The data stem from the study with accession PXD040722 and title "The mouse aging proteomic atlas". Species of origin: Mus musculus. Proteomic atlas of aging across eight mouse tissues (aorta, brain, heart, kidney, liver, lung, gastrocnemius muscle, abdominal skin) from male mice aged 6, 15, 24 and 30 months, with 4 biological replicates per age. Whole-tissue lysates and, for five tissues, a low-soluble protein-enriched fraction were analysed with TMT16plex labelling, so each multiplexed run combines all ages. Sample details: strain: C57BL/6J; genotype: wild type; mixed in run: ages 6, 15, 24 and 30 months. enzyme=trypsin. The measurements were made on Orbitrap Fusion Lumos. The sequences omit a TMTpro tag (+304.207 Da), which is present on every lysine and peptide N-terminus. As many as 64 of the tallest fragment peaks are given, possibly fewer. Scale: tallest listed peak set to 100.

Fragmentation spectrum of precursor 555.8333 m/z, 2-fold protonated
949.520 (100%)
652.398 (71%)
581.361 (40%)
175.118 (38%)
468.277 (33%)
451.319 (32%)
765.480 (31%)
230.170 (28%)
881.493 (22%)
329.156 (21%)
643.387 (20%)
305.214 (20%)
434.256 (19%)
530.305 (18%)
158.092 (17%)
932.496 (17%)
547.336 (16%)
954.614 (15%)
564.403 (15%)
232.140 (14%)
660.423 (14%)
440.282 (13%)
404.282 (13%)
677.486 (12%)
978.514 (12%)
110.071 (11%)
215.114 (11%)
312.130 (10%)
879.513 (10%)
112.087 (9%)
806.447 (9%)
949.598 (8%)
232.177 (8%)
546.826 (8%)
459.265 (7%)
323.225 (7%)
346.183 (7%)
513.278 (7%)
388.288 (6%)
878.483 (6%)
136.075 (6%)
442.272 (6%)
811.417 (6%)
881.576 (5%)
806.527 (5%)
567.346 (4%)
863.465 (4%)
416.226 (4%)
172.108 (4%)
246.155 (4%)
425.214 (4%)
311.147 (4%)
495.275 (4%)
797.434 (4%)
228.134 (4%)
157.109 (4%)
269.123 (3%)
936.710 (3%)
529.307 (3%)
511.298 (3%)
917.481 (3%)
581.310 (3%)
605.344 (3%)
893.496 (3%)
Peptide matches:
1. YLALNGR: very high
Modified residues: only the fixed ones | Chemical formula: C44[13C]7H84N12[15N]2O13 | Precursor error: +0.2 ppm | Share of listed intensity explained: 46% | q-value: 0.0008 | From protein: Myotilin (Myot, Q9JIF9) | Protein positions: 461-467 | Precursor neutral mass: 1109.652 Da | Order taken from the database: none
Fragment matches:
| m/z | ion |
|---|---|
| 112.087 | imm. R-NH3 |
| 136.075 | imm. Y |
| 157.109 | y1-H2O |
| 158.092 | y1-NH3 |
| 175.118 | y1 |
| 215.114 | y2-NH3 |
| 228.134 | int(LN) |
| 232.140 | y2 |
| 305.214 | whole tag |
| 329.156 | y3-NH3 |
| 346.183 | y3 |
| 440.282 | a1 |
| 459.265 | y4 |
| 468.277 | b1 |
| 513.278 | y5-NH3 |
| 530.305 | y5 |
| 546.826 | precursor-H2O 2+ |
| 581.361 | b2 |
| 643.387 | y6 |
| 652.398 | b3 |
| 765.480 | b4 |